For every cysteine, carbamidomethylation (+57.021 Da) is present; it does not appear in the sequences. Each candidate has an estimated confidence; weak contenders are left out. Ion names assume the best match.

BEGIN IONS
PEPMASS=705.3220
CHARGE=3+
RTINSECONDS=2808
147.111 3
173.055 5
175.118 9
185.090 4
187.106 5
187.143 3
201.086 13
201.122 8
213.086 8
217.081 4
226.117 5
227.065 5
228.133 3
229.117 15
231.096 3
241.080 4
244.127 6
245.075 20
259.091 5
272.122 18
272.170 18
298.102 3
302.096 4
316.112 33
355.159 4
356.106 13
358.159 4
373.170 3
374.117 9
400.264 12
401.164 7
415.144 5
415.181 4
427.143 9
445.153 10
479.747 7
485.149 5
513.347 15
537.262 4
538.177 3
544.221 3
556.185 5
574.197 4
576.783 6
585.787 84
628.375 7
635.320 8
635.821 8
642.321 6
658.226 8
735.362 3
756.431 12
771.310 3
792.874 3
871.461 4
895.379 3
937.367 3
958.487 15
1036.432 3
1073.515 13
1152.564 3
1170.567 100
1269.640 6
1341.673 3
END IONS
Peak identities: 173.06 -> b2+; 175.12 -> y1+; 185.09 -> int. PD-CO; 201.09 -> int. EA; 201.12 -> int. VE-CO; 213.09 -> int. PD; 217.08 -> int. ED-CO; 227.07 -> int. ED-H2O; 229.12 -> int. VE; 231.10 -> int. EE-CO; 241.08 -> int. EE-H2O; 244.13 -> a3+; 245.08 -> int. ED; 259.09 -> int. EE; 272.12 -> b3+; 272.17 -> y2+; 298.10 -> int. DEA-H2O; 316.11 -> int. DEA; 356.11 -> int. EED-H2O; 358.16 -> int. VEE; 373.17 -> a4+; 374.12 -> int. EED; 400.26 -> y3+; 401.16 -> b4+; 415.14 -> int. PDSD; 415.18 -> int. DEAV; 445.15 -> int. EDEA; 479.75 -> y8++; 513.35 -> y4+; 537.26 -> y9++; 576.78 -> y10-H2O++; 585.79 -> y10++; 628.38 -> y5+; 635.32 -> y11++; 635.82 -> y11++ 13C; 658.23 -> int. PDSDQD; 735.36 -> y13++; 756.43 -> y6+; 792.87 -> y14++; 871.46 -> y7+; 958.49 -> y8+; 1073.52 -> y9+; 1152.56 -> y10-H2O+; 1170.57 -> y10+; 1269.64 -> y11+
Interpretation: GDVEEDEAVPDSDQDIKPR
Est. probability: 0.99
Modifications: none
Molecular formula: C86H136N24O38
Monoisotopic mass: 2112.9447 Da
Precursor error: -0.3 ppm
Share of listed intensity explained: 88%
Backbone bonds with an ion: 16 of 18
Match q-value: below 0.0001
Measured neutral mass: 2112.944 Da

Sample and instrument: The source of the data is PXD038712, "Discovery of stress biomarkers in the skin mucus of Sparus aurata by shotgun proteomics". Sample origin: Sparus aurata. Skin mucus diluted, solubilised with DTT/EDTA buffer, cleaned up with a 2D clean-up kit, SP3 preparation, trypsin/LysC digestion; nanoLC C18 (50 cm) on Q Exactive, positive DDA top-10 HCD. Recorded for this sample: material: skin mucus; treatment: hypoxia. Digestion was done with trypsin. Mass spectrometer used: Q Exactive.